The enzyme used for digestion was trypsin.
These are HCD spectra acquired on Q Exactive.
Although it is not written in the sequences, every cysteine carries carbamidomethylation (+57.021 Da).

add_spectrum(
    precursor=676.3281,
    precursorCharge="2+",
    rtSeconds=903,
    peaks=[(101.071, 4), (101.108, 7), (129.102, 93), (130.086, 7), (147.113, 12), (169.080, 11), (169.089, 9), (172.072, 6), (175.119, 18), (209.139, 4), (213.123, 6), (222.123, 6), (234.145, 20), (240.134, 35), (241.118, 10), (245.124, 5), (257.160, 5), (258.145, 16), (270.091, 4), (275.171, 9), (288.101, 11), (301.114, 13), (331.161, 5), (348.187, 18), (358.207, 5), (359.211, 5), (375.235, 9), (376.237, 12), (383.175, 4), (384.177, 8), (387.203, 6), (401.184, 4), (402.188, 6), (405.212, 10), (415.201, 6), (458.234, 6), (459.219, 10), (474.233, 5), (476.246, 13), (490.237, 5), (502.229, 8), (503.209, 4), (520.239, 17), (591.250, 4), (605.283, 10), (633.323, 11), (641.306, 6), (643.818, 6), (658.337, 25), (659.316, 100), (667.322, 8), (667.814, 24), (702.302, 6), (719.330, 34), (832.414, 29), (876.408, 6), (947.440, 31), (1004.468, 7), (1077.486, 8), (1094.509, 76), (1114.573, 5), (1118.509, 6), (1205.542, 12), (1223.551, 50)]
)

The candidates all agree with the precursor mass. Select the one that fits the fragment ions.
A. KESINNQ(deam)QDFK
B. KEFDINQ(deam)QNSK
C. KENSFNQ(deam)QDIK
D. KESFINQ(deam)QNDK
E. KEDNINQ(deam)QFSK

B, peptide KEFDINQ(deam)QNSK. The b and y ions that match come to 5 for A, 18 for B, 6 for C, 5 for D and 8 for E.

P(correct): 95%
Fragment matches: 147.113 = y1; 234.145 = y2; 348.187 = y3; 476.246 = y4; 605.283 = y5; 719.330 = y6; 832.414 = y7; 947.440 = y8; 1094.509 = y9; 1223.551 = y10; 258.145 = b2; 405.212 = b3; 520.239 = b4; 633.323 = b5; 876.408 = b7; 1004.468 = b8; 1118.509 = b9; 1205.542 = b10; 129.102 = y1-18; 130.086 = y1-17; 331.161 = y3-17; 458.234 = y4-18; 459.219 = y4-17; 702.302 = y6-17; 1077.486 = y9-17; 240.134 = b2-18; 241.118 = b2-17; 387.203 = b3-18; 502.229 = b4-18; 503.209 = b4-17; 101.108 = a1; 667.322 = prec-18^2+; 667.814 = prec-17^2+; 101.071 = immonium Q